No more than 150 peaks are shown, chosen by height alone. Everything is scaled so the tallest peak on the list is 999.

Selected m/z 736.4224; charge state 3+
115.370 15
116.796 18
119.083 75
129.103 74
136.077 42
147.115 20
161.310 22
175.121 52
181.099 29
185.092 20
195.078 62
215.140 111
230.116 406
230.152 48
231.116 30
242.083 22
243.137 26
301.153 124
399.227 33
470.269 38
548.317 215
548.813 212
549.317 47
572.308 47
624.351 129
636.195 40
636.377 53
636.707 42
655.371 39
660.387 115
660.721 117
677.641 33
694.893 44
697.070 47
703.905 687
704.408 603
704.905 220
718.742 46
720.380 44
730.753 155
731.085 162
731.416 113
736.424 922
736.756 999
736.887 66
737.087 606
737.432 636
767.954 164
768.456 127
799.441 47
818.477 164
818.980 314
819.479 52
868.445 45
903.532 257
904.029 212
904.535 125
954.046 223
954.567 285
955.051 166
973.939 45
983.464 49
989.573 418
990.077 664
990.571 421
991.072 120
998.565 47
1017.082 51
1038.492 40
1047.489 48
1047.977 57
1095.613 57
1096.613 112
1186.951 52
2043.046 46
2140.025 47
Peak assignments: 175.12 [y_1+], 185.09 [int. PS], 215.14 [int. LT], 230.12 [b_2+], 230.15 [int. TK], 231.12 [b_2+ M+1], 301.15 [b_3+], 399.23 [y_7-NH3++], 548.32 [y_10++], 572.31 [b_6+], 636.38 [y_18+++], 636.71 [y_18+++ M+1], 694.89 [y_13-H2O++], 703.91 [y_13++], 704.41 [y_13++ M+1], 704.91 [y_13++ M+2], 730.75 [p-NH3+++], 731.09 [p-NH3+++ M+1], 731.42 [p-NH3+++ M+2], 736.42 [p+++], 736.76 [p+++ M+1], 737.09 [p+++ M+2], 767.95 [y_14++], 768.46 [y_14++ M+1], 818.48 [y_15++], 818.98 [y_15++ M+1], 819.48 [y_15++ M+2], 903.53 [y_17++], 904.03 [y_17++ M+1], 904.54 [y_17++ M+2], 954.05 [y_18++], 989.57 [y_19++], 990.08 [y_19++ M+1], 990.57 [y_19++ M+2], 991.07 [y_19++ M+3], 998.57 [y_9+], 1017.08 [b_20++], 1095.61 [y_10+]
Ranked matches:
1. TQATGLTKPTLPPSPLMAARR | 99%
Calculated monoisotopic mass: 2206.2256 Da | Precursor mass error: +8.9 ppm | Bonds covered: 9 of 20 | Source protein: Rho GTPase-activating protein 8 (ARHGAP8, P85298) | Position in protein: 442-462 | Species: Homo sapiens | Neutral mass: 2206.245 Da | Stretches of unproven order: T1-Q2, G5-L6, P9-L11, P13-R20

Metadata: The biological material was derived from Homo sapiens. Digestion enzyme: trypsin. Dissociation method: HCD.